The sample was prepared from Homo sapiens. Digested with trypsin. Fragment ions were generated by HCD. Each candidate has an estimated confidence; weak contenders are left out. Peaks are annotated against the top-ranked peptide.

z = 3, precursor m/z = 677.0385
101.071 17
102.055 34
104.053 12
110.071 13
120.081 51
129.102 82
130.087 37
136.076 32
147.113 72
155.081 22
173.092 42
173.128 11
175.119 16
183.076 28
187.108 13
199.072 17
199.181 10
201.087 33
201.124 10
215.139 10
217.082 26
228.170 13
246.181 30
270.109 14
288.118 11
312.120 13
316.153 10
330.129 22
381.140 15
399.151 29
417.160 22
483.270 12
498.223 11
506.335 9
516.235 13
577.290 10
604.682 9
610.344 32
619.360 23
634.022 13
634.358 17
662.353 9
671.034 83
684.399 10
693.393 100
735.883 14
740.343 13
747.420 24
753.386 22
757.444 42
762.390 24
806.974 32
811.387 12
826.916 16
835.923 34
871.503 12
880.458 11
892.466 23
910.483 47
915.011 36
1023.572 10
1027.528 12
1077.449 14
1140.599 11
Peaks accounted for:
- y(1) +K, 147.113
- y(2) +V, 246.181
- y(4) +FL, 506.335
- y(12)++, 693.393
- y(13)++ +K, 757.444
- y(14)++ +V, 806.974
- y(15)++ +E, 871.503
- y(16)++ +S, 915.011
- y(16)+++, 610.344
- y(17)+++ +A, 634.022
- b(2) +EA, 201.087
- b(3) +S, 288.118
- b(4) +E, 417.160
- b(5) +V, 516.235
- b(12)++, 662.353
- b(14)++ +AE, 762.390
- b(15)++ +F, 835.923
- b(16)++ +L, 892.466
- y(1)-H2O, 129.102
- y(1)-NH3, 130.087
- y(2)-H2O, 228.170
- b(2)-H2O, 183.076
- b(3)-H2O, 270.109
- b(4)-H2O, 399.151
- b(5)-H2O, 498.223
- b(14)-H2O++, 753.386
- b(15)-H2O++, 826.916
- a(1), 102.055
- a(2), 173.092
- precursor-H2O+++, 671.034
- SE-H2O internal, 199.072
- IT internal, 215.139
- SE internal, 217.082
- SEV internal, 316.153
- imm. F, 120.081
- y(17)+++ iso1, 634.358
Match: EASEVKPPRDITAEFLVK
Estimated probability: 99%
Other candidates: none found
Modified residues: none | Calculated monoisotopic mass: 2028.0892 Da | Error: +2.2 ppm | Intensity explained: 71% | Bonds covered: 11 of 17 | From protein: Lysine-specific histone demethylase 1A (KDM1A, O60341) | Protein's organism: Homo sapiens | Observed mass: 2028.094 Da | Residues the ladder does not order: P7-T12, A13-E14